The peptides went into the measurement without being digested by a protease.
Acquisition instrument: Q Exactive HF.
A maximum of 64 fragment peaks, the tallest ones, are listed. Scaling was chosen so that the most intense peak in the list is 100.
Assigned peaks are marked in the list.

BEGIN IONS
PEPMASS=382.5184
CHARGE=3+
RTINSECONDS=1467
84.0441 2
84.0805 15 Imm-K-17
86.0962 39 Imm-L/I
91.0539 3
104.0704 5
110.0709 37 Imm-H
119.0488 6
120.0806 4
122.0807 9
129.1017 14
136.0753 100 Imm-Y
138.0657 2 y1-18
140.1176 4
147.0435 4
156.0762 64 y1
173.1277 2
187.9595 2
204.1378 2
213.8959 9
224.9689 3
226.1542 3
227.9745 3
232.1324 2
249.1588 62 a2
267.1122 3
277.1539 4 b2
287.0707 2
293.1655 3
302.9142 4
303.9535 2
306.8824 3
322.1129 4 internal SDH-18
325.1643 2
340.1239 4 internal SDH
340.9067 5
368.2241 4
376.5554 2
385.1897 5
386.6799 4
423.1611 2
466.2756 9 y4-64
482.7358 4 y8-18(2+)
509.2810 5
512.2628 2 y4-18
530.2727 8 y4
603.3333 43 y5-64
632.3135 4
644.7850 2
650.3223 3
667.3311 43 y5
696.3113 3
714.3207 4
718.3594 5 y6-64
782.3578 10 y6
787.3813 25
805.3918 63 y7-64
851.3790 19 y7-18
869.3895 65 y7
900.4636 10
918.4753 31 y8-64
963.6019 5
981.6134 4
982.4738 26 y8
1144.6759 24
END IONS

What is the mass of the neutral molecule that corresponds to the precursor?
The m/z less the proton mass (1.00728), all multiplied by 3, is 1144.533 Da.

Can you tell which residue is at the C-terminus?
H, that is, histidine.

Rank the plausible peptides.
YISDHM(ox)KVH
Assignment confidence: near certain